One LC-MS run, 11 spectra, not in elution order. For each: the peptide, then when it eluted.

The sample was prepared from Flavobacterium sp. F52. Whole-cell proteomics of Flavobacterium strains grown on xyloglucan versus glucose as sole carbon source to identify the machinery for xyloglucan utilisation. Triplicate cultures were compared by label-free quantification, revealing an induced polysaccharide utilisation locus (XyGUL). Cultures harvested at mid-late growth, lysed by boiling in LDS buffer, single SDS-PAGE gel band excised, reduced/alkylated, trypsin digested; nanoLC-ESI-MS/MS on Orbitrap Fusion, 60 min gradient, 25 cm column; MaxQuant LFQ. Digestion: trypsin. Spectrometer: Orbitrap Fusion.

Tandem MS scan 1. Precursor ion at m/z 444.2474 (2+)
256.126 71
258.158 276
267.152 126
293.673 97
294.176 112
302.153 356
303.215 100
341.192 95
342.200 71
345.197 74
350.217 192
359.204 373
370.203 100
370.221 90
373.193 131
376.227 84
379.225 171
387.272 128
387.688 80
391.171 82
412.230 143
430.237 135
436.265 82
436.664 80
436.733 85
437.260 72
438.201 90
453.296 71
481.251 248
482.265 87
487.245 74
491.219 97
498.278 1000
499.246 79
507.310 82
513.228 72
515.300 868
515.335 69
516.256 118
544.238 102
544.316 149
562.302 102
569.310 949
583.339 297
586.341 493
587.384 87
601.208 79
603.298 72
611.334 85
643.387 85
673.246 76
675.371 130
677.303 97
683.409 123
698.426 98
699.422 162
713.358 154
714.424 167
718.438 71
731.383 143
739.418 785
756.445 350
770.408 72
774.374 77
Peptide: MGIAPSRR
Estimated confidence: highly likely
Assignments: 515.300: y4, 258.158: y4++, 586.341: y5, 293.673: y5++, 699.422: y6, 350.217: y6++, 756.445: y7, 302.153: b3, 373.193: b4, 498.278: y4-NH3, 569.310: y5-NH3, 739.418: y7-NH3, 345.197: a4, 256.126: int. APS, 341.192: int. PSR, 412.230: int. APSR
Recorded at 12.1 min

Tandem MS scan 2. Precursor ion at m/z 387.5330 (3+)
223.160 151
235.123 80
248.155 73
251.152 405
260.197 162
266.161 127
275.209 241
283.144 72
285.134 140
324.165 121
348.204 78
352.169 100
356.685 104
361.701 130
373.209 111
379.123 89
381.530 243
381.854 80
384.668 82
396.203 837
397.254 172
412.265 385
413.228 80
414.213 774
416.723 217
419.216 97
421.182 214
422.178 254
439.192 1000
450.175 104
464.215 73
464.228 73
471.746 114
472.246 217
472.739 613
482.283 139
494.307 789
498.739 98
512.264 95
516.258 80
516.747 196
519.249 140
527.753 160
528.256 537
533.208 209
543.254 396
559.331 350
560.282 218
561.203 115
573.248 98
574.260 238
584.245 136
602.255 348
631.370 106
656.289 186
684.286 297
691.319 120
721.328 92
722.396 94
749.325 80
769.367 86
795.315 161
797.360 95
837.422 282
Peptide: HSVDYFHKK
Estimated confidence: almost certain
Assignments: 275.209: y2, 412.265: y3, 559.331: y4, 722.396: y5, 361.701: y5++, 837.422: y6, 419.216: y6++, 512.264: y8++, 324.165: b3, 439.192: b4, 602.255: b5, 749.325: b6, 421.182: b4-H2O, 584.245: b5-H2O, 498.739: b8-H2O++, 574.260: a5, 721.328: a6, 381.530: prec-H2O+++, 381.854: prec-NH3+++, 413.228: int. FHK
Recorded at 11.1 min

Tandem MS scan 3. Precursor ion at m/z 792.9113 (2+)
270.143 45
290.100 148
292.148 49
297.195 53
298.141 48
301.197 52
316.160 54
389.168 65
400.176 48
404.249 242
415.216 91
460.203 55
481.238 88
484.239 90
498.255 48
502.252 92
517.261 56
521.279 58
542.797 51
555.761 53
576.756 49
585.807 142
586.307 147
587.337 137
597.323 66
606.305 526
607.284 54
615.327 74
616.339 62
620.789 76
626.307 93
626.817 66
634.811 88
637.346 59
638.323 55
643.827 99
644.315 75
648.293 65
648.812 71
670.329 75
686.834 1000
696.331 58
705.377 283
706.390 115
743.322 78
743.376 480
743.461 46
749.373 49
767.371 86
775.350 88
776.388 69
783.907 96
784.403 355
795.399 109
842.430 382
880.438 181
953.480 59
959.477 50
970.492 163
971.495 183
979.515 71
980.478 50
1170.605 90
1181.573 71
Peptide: VLSDSIQHVSDSAVK
Estimated confidence: almost certain
Assignments: 404.249: y4, 606.305: y6, 705.377: y7, 842.430: y8, 970.492: y9, 1170.605: y11, 585.807: y11++, 686.834: y13++, 743.376: y14++, 415.216: b4, 502.252: b5, 615.327: b6, 880.438: b8, 979.515: b9, 1181.573: b11, 634.811: b12++, 670.329: b13++, 484.239: b5-H2O, 597.323: b6-H2O, 587.337: a6, 783.907: prec-H2O++, 784.403: prec-NH3++, 389.168: int. VSDS, 586.307: y11++ isotope, 971.495: y9 isotope
Recorded at 21.3 min

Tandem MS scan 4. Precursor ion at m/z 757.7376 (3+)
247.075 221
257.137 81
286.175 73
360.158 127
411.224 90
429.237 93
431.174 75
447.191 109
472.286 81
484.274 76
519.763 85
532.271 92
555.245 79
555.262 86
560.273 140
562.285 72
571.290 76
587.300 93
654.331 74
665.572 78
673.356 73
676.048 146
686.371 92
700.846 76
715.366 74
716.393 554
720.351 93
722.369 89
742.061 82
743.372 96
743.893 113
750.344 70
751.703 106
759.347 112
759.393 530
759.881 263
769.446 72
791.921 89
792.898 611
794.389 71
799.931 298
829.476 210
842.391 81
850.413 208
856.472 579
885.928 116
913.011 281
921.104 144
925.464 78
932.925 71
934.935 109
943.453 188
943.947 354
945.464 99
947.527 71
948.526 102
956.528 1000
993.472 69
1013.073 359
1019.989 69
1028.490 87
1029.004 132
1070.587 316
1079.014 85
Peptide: MDISLILDHIYQLPEQSKK
Estimated confidence: almost certain
Assignments: 716.393: y6, 829.476: y7, 799.931: y13++, 856.472: y14++, 913.011: y15++, 956.528: y16++, 1013.073: y17++, 1070.587: y18++, 247.075: b2, 360.158: b3, 447.191: b4, 560.273: b5, 673.356: b6, 519.763: b9++, 472.286: y4-H2O, 947.527: y16-H2O++, 429.237: int. DISL
Recorded at 43.0 min

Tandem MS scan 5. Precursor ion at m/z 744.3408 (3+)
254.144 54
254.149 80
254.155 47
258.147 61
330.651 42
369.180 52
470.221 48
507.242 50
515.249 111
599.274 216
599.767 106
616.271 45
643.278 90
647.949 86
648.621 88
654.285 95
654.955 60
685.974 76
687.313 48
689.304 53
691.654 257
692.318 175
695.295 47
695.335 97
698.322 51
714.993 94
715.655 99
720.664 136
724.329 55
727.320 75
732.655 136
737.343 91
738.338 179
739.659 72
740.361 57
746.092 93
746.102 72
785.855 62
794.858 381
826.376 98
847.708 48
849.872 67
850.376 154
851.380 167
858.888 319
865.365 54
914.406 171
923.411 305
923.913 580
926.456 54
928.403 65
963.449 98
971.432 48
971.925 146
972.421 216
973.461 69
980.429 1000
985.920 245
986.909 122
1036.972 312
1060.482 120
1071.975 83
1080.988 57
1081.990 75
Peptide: ASLNEQDYLHSFMSTMTQK
Estimated confidence: almost certain
Assignments: 695.335: y6, 826.376: y7, 973.461: y8, 1060.482: y9, 599.274: y10++, 737.343: y12++, 794.858: y13++, 858.888: y14++, 923.411: y15++, 980.429: y16++, 1036.972: y17++, 691.654: y17+++, 720.664: y18+++, 515.249: b5, 928.403: b16++, 258.147: y2-NH3, 785.855: y13-H2O++, 849.872: y14-H2O++, 850.376: y14-NH3++, 914.406: y15-H2O++, 971.432: y16-H2O++, 971.925: y16-NH3++, 1071.975: y18-NH3++, 254.149: b3-H2O, 369.180: b4-NH3, 738.338: prec-H2O+++, 923.913: y15++ isotope, 972.421: y16-NH3++ isotope
Recorded at 40.5 min

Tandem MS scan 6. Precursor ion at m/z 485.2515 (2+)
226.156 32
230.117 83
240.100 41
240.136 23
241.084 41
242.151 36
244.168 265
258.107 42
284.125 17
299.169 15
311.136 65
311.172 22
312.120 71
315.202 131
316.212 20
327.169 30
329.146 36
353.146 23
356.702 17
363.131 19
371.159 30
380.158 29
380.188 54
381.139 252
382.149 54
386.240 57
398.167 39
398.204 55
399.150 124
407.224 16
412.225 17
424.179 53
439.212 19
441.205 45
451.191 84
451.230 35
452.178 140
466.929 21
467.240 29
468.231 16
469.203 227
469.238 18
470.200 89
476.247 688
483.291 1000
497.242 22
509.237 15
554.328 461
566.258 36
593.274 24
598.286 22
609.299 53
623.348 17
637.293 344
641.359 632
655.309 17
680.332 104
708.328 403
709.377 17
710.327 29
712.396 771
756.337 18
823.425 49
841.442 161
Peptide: QEASAPAAPK
Estimated confidence: almost certain
Assignments: 244.168: y2, 315.202: y3, 386.240: y4, 483.291: y5, 242.151: y5++, 554.328: y6, 641.359: y7, 712.396: y8, 356.702: y8++, 841.442: y9, 258.107: b2, 329.146: b3, 655.309: b7, 226.156: y2-H2O, 623.348: y7-H2O, 823.425: y9-H2O, 412.225: y9-H2O++, 240.100: b2-H2O, 241.084: b2-NH3, 311.136: b3-H2O, 312.120: b3-NH3, 398.167: b4-H2O, 399.150: b4-NH3, 469.203: b5-H2O, 566.258: b6-H2O, 637.293: b7-H2O, 708.328: b8-H2O, 230.117: a2, 476.247: prec-H2O++, 240.136: int. APA, 311.172: int. APAA
Recorded at 11.4 min

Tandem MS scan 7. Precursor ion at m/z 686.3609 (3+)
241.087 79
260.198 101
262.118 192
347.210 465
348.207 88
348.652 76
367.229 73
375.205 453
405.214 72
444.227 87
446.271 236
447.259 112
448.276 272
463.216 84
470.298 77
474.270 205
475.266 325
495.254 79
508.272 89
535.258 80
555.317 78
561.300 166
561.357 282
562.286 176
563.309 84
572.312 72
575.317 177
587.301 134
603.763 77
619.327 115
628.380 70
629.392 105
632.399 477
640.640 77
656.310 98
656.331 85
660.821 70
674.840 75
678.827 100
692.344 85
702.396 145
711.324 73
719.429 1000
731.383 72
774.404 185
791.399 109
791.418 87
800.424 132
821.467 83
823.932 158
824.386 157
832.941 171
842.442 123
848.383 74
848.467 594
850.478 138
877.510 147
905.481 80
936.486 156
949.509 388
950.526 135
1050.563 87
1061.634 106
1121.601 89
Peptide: GFGIVSLFDATTESAISTLK
Estimated confidence: almost certain
Assignments: 260.198: y2, 448.276: y4, 561.357: y5, 632.399: y6, 719.429: y7, 848.467: y8, 949.509: y9, 475.266: y9++, 1050.563: y10, 1121.601: y11, 692.344: y13++, 262.118: b3, 375.205: b4, 474.270: b5, 561.300: b6, 821.467: b8, 936.486: b9, 702.396: y7-NH3, 832.941: y16-H2O++, 447.259: int. VSLF, 463.216: int. SLFD
Recorded at 46.4 min

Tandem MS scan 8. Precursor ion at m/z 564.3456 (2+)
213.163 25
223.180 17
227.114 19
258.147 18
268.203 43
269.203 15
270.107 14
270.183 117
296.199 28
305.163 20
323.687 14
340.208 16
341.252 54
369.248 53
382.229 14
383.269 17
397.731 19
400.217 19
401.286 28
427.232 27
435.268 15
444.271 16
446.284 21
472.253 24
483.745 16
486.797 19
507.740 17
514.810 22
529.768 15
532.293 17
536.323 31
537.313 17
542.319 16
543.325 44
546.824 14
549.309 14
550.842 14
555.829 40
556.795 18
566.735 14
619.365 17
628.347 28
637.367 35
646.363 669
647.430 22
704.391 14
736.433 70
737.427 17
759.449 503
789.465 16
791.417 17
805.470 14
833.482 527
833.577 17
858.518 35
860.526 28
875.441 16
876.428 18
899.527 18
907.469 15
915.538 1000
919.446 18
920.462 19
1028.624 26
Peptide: VIGVLPNFLR
Estimated confidence: highly likely
Assignments: 435.268: y3, 549.309: y4, 646.363: y5, 323.687: y5++, 759.449: y6, 858.518: y7, 915.538: y8, 1028.624: y9, 514.810: y9++, 213.163: b2, 270.183: b3, 369.248: b4, 532.293: y4-NH3, 341.252: a4, 555.829: prec-NH3++, 472.253: int. LPNF
Recorded at 41.5 min

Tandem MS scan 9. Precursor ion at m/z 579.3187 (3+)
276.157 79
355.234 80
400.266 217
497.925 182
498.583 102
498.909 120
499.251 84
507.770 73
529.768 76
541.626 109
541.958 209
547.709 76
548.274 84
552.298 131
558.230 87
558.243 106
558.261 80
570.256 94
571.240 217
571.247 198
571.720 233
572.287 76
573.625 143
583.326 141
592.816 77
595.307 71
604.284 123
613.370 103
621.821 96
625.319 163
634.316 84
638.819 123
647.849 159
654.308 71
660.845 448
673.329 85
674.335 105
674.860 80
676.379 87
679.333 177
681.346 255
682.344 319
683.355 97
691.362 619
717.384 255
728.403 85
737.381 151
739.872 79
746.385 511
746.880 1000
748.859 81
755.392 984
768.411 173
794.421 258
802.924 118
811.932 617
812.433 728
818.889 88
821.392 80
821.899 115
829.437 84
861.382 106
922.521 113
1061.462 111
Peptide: LLQSEKDKIEYLEK
Estimated confidence: almost certain
Assignments: 276.157: y2, 552.298: y4, 681.346: y5, 794.421: y6, 922.521: y7, 583.326: y9++, 647.849: y10++, 691.362: y11++, 755.392: y12++, 811.932: y13++, 541.626: y13+++, 355.234: b3, 746.385: y12-H2O++, 746.880: y12-NH3++, 802.924: y13-H2O++, 541.958: y13+++ isotope, 812.433: y13++ isotope
Recorded at 22.4 min

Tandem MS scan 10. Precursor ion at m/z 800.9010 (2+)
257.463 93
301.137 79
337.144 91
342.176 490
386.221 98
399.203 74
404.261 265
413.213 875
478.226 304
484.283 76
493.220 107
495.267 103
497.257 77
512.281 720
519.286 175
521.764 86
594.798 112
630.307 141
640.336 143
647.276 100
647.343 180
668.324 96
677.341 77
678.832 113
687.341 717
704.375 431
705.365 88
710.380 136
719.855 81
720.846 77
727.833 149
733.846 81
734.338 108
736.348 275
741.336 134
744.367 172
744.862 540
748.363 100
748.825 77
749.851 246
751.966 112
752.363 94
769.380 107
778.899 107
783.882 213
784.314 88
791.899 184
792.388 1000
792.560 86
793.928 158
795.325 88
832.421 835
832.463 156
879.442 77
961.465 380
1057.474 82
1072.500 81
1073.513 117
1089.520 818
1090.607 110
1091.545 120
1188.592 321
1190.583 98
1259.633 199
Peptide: LNNAVQEQGQDTKR
Estimated confidence: almost certain
Assignments: 404.261: y3, 519.286: y4, 647.343: y5, 704.375: y6, 832.421: y7, 961.465: y8, 1089.520: y9, 1188.592: y10, 594.798: y10++, 1259.633: y11, 687.341: y12++, 744.367: y13++, 342.176: b3, 413.213: b4, 512.281: b5, 640.336: b6, 769.380: b7, 1072.500: y9-NH3, 678.832: y12-NH3++, 752.363: b7-NH3, 879.442: b8-H2O, 484.283: a5, 791.899: prec-H2O++, 792.388: prec-NH3++
Recorded at 11.0 min

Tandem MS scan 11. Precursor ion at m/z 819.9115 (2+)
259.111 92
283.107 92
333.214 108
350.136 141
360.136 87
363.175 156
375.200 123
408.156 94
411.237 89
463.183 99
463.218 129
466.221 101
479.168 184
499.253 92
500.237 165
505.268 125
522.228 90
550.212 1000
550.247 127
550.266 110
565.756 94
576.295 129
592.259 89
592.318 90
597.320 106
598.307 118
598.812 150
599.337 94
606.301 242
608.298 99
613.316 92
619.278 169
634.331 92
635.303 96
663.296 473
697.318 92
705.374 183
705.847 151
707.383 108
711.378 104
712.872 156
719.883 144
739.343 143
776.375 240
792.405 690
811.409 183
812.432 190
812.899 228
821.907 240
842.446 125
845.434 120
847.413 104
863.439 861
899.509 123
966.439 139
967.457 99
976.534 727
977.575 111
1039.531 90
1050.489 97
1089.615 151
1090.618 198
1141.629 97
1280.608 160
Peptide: AEYDAILASVTDATAK
Estimated confidence: almost certain
Assignments: 505.268: y5, 606.301: y6, 705.374: y7, 792.405: y8, 863.439: y9, 976.534: y10, 1089.615: y11, 719.883: y14++, 479.168: b4, 550.212: b5, 663.296: b6, 776.375: b7, 847.413: b8, 845.434: y9-H2O, 635.303: a6, 811.409: prec-NH3++, 463.218: int. YDAI, 1090.618: y11 isotope
Recorded at 49.4 min